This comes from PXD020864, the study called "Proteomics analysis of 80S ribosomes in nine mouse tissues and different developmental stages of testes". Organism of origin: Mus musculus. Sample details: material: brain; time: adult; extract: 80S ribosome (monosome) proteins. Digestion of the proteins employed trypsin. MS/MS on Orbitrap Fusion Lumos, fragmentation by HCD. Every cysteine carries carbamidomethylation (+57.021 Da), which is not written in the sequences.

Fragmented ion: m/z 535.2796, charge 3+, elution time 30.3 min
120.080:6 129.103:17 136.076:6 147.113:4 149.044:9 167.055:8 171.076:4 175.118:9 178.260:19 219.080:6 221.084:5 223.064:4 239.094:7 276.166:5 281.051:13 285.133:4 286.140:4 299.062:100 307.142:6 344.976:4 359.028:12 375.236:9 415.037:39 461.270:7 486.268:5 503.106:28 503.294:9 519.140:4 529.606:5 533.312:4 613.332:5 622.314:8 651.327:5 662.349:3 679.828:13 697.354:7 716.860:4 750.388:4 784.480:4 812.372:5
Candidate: not identified
Measured neutral mass: 1602.817 Da